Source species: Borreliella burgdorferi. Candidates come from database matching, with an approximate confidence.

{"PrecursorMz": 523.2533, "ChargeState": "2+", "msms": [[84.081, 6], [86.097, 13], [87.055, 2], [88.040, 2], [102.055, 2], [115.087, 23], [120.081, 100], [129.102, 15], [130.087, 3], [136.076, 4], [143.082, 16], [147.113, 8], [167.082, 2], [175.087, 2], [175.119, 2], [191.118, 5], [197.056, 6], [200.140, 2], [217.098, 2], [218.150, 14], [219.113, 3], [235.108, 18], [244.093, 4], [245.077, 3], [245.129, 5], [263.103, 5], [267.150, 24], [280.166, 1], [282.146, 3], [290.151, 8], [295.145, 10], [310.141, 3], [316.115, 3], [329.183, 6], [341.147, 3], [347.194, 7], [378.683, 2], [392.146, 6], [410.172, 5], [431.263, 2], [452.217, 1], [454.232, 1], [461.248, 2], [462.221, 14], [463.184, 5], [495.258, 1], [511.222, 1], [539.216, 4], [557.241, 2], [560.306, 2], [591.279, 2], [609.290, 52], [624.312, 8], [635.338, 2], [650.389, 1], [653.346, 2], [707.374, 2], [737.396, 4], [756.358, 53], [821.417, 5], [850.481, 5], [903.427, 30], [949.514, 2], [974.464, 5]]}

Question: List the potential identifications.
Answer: AAFFFN[+0.9840]EAK
Probability correct: 99%

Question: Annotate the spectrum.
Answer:
y1	147.113
y2	218.150
y3	347.194
y4	462.221
y5	609.290
y6	756.358
y6^2+	378.683
y7	903.427
y7^2+	452.217
y8	974.464
b2	143.082
b3	290.151
y1-H2O	129.102
y1-NH3	130.087
y2-H2O	200.140
y3-H2O	329.183
y5-H2O	591.279
a2	115.087
internal AF-CO	191.118
internal AF	219.113
internal FN[+0.9840]-CO	235.108
internal N[+0.9840]E	245.077
internal FN[+0.9840]	263.103
internal FF-CO	267.150
internal FF	295.145
internal N[+0.9840]EA	316.115
internal FN[+0.9840]E	392.146
internal FFN[+0.9840]	410.172
internal FN[+0.9840]EA	463.184
internal FFN[+0.9840]E	539.216
internal FFFN[+0.9840]	557.241
immonium K-NH3	84.081
immonium E	102.055
immonium F	120.081